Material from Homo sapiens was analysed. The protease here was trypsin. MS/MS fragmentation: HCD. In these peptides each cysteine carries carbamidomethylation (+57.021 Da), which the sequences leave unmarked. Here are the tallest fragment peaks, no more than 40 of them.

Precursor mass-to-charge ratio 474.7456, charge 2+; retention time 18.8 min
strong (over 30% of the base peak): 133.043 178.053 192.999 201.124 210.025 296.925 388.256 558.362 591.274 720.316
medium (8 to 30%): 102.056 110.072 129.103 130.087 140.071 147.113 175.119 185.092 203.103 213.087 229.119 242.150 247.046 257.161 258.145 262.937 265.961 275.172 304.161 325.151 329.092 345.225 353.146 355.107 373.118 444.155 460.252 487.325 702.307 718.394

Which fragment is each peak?
147.113 [y1]; 275.172 [y2]; 388.256 [y3]; 487.325 [y4]; 558.362 [y5]; 718.394 [y6]; 129.103 [y1-H2O]; 130.087 [y1-NH3]; 257.161 [y2-H2O]; 258.145 [y2-NH3]; 213.087 [b2-H2O]; 373.118 [b3-H2O]; 444.155 [b4-H2O]; 102.056 [a1]; 203.103 [a2]; 133.043 [immonium C(cam)]

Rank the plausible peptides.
{"ETCAVLQK": "almost certain, 99%"}

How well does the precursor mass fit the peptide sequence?
From the calculated m/z, 474.7446, an error of +2.1 ppm follows.

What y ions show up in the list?
y1, y2, y3, y4, y5 and y6.